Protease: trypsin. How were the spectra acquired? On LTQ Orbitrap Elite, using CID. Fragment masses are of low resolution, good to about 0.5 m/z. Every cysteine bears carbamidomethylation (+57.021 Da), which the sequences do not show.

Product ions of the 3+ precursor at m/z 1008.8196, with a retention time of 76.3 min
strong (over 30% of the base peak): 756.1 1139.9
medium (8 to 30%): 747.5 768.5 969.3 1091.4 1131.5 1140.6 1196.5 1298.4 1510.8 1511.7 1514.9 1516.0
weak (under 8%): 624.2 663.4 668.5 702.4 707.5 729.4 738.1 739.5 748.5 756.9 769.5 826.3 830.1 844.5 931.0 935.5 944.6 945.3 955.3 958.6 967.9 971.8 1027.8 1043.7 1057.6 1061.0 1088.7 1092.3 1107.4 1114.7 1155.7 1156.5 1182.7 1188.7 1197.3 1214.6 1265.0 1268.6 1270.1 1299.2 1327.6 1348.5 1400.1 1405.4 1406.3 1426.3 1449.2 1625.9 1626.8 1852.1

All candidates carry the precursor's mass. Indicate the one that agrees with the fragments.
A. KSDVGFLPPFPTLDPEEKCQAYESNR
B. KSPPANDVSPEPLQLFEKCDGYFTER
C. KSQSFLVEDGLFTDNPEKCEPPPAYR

A: KSDVGFLPPFPTLDPEEKCQAYESNR. Ion types: b and y; matched: 21 for A, 2 for B and 5 for C.

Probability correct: 99%
Assigned peaks:
- 668.5: y5+
- 707.5: y11++
- 739.5: y6+
- 747.5: b7+
- 748.5: b7+ 13C
- 756.1: y12++
- 844.5: b8+
- 935.5: b17++
- 969.3: y16++
- 1088.7: b10+
- 1091.4: y18++
- 1139.9: y19++
- 1155.7: y9+
- 1196.5: y20++
- 1298.4: y22++
- 1405.4: y24++
- 1510.8: y12+
- 1511.7: y12+ 13C
- 1514.9: b14+
- 1516.0: b14+ 13C
- 1625.9: y13+
- 1626.8: y13+ 13C